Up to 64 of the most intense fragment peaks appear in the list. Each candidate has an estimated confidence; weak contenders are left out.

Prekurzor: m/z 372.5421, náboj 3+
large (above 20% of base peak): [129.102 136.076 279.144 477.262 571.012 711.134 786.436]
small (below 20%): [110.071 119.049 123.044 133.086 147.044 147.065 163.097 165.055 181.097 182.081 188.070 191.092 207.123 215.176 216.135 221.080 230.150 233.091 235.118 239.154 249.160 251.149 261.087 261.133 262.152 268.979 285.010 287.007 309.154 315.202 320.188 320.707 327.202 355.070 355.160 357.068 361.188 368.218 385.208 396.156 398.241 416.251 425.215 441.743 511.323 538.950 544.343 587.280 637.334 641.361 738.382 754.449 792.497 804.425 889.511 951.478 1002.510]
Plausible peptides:
1. KSVTKIYNY: confident
Chemical formula: C52H82N12O15 | Calculated monoisotopic mass: 1114.6023 Da | Intensity explained: 22% | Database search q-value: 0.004 | Protein match: Transaldolase (TALDO1, P37837) | Residues: 215-223 | Species: Homo sapiens | Precursor neutral mass: 1114.604 Da
What each peak is:
136.08 imm Y
182.08 y1
216.14 b2
315.20 b3
320.71 b6-NH3(2+)
398.24 b4-H2O
416.25 b4
441.74 y7-H2O(2+)
544.34 b5

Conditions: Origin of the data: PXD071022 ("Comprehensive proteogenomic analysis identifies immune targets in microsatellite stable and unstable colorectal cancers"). Organism(s): Homo sapiens. Experimental condition: material: primary tumor tissue (colon); clinical group: colorectal adenocarcinoma; extract: HLA class I peptides (W6/32 immunoprecipitation). The analysis was done without digesting the sample with a protease. Mass spectrometer: Orbitrap Ascend.